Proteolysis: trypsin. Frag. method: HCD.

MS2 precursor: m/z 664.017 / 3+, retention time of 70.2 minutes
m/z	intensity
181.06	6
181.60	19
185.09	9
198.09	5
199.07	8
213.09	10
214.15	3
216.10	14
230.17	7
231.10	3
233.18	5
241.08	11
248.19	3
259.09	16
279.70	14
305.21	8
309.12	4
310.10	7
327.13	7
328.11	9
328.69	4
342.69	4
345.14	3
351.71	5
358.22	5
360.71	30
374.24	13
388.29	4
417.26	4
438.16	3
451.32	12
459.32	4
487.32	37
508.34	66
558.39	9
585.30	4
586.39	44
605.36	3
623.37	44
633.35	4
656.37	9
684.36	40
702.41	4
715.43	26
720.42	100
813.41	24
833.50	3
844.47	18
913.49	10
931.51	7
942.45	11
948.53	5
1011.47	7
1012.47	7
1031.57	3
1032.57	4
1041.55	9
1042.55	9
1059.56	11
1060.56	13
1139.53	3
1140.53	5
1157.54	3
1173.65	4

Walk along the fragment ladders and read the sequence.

A precursor at m/z 664.017 with charge 3+ means a neutral mass of 1989.029 Da.

In the y series, reading runs from the C-terminus and begins at water plus a proton (19.018):
y1 451.32: +432.30 = K(+304.21)
y2 508.34: +57.02 = G
y3 623.37: +115.03 = D
y4 720.42: +97.05 = P
y5 833.50: +113.08 = L/I
Spacing between the final y ion and MH+: 1156.54 = a gap, not read here

The b series is read from the N-terminus and starts from a proton (1.007):
b 585.30: +584.29 = a gap, not read here
b 684.36: +99.06 = V
b 813.41: +129.05 = E
b 942.45: +129.04 = E
b 1157.54: +215.09 = perhaps N + T, or Q + S (order unknown)

These singly charged ions give only part of the sequence: (584.29 Da)VEE(215.09 Da)LPDGK[TMTpro]. Leu and Ile weigh the same, so both are written L.

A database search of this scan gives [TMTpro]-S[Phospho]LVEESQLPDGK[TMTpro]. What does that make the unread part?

[TMTpro]-S[Phospho]L accounts for the 584.29 gap (calc. 584.290).
SQ accounts for the 215.09 gap (calc. 215.091).
Its calculated mass is 1989.032 Da, and the precursor gives 1989.029.

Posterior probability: 99%
Peak annotations:
* 185.09 = int(PD-CO)
* 198.09 = int(SQ-H2O)
* 213.09 = int(PD)
* 216.10 = int(SQ)
* 231.10 = int(EE-CO)
* 241.08 = int(EE-H2O)
* 259.09 = int(EE)
* 305.21 = tag ion
* 327.13 = int(ESQ-H2O)
* 345.14 = int(ESQ)
* 351.71 = y4-H2O(2+)
* 360.71 = y4(2+)
* 417.26 = y5(2+)
* 451.32 = y1
* 487.32 = b2-H3PO4
* 508.34 = y2
* 585.30 = b2
* 586.39 = b3-H3PO4
* 605.36 = y3-H2O
* 623.37 = y3
* 656.37 = a3
* 684.36 = b3
* 702.41 = y4-H2O
* 715.43 = b4-H3PO4
* 720.42 = y4
* 813.41 = b4
* 833.50 = y5
* 844.47 = b5-H3PO4
* 931.51 = b6-H3PO4
* 942.45 = b5
* 1011.47 = b6-H2O
* 1012.47 = b6-H2O 13C
* 1031.57 = y7-NH3
* 1032.57 = y7-NH3 13C
* 1059.56 = b7-H3PO4
* 1060.56 = b7-H3PO4 13C
* 1139.53 = b7-H2O
* 1157.54 = b7